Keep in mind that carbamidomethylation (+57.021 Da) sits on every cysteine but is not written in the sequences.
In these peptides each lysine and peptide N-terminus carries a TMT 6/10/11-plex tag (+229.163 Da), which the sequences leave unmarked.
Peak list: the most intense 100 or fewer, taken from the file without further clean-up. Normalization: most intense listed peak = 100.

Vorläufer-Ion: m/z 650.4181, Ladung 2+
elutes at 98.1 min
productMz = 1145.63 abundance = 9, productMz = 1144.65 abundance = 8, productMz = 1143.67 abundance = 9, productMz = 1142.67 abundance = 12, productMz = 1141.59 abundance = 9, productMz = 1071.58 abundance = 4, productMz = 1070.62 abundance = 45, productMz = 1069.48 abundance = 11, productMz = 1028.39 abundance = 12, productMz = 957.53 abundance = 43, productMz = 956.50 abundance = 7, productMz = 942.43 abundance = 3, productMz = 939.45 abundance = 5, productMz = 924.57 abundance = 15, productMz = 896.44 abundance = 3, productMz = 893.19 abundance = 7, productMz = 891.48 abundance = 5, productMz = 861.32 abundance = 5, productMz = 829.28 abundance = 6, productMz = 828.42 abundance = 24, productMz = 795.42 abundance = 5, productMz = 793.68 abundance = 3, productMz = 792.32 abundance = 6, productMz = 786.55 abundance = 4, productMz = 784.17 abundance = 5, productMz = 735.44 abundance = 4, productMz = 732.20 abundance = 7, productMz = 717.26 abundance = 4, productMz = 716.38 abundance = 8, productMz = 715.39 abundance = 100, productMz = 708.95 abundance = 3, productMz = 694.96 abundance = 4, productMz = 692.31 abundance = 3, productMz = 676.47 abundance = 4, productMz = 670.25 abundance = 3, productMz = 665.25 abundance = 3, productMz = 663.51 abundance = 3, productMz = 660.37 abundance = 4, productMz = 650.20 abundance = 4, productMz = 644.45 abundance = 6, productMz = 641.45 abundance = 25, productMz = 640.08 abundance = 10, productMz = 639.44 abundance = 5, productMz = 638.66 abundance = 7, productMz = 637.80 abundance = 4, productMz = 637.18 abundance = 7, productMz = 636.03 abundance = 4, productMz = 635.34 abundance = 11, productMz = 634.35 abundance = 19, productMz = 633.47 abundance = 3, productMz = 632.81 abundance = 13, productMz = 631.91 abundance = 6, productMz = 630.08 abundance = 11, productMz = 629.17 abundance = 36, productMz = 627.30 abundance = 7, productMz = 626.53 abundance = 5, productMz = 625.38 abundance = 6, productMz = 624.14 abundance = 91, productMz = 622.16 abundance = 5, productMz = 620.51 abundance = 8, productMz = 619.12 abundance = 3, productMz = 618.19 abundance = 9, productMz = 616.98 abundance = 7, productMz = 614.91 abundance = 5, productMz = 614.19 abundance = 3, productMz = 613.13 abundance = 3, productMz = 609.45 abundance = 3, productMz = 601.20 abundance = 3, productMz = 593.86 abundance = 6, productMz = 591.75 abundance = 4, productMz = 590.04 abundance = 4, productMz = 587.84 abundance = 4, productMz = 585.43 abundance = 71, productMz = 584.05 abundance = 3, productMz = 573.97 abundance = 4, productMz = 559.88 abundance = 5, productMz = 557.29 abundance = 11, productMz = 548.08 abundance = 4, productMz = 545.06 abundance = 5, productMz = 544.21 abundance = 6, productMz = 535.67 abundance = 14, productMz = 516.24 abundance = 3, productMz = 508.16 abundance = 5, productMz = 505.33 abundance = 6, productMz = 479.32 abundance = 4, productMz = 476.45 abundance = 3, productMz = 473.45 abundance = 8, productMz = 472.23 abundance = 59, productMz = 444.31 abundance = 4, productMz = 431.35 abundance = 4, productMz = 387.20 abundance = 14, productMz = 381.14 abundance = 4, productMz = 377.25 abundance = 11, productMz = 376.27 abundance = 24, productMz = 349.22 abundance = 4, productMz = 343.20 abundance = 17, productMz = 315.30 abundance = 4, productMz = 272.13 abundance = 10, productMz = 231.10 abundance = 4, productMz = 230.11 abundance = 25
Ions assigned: y1 (376.27) | y2 (505.33) | y4 (715.39) | y5 (828.42) | y6 (957.53) | b1 (343.20) | b2 (472.23) | b3 (585.43) | b5 (795.42) | b6 (924.57) | a1 (315.30) | a2 (444.31) | a3 (557.29) | precursor-H2O^2+ (641.45) | y4 M+1 (716.38) | y5 M+1 (829.28)
Call: IEIPLEK [high]
Precursor error: +0.1 ppm
Source protein: Frizzled-3 (Fzd3, Q61086)
Residues: 402-408
Order not shown by the fragments: P4-L5

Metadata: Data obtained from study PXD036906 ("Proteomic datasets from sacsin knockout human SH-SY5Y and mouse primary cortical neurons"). Sample from Mus musculus. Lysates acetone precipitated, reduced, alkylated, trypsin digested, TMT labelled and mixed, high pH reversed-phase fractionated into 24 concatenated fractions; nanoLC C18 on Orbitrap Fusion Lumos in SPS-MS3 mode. Digestion: trypsin. Method used for fragmentation: CID. Expect fragment mass errors of up to 0.5 m/z.